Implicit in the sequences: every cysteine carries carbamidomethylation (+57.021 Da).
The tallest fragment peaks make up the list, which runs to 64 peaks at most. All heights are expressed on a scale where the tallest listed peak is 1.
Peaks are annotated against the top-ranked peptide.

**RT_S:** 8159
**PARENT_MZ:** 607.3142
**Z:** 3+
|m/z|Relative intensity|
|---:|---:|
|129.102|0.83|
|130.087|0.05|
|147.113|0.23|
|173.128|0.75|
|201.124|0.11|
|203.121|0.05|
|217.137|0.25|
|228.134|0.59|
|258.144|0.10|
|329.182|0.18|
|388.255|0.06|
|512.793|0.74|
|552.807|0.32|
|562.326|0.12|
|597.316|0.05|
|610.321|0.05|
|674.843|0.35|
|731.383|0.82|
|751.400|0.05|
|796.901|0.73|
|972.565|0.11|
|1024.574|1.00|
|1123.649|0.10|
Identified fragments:
147.11: y1 +K
388.26: y3 +IQ
751.40: y6 +FTD
552.81: y10(2+)
610.32: y11(2+) +D
674.84: y12(2+) +E
731.38: y13(2+) +L
796.90: y14(2+) +M
228.13: b3 +AGV
129.10: y1-18
130.09: y1-17
258.14: y2-17
Possible identities:
#1 AGVMLEDGPAKFTDIQK: 99%
Chemical formula: C80H130N20O26S
Calculated mass: 1818.9186 Da
Precursor mass error: +1.2 ppm
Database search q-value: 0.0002
From protein: Pseudouridine synthase (rluB, A0A140FWP7)
Residues: 170-186
Organism: Pseudomonas putida
Measured neutral mass: 1818.921 Da

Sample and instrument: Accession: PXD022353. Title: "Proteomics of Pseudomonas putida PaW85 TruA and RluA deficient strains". The material is from Pseudomonas putida KT2440. Sample conditions: strain: PaW85 (KT2440 isogenic); material: whole cells; genotype: truA deletion; medium: M9 glucose + casamino acids; time: mid-log phase. The peptides come from proteins digested with trypsin. Which instrument? LTQ Orbitrap XL.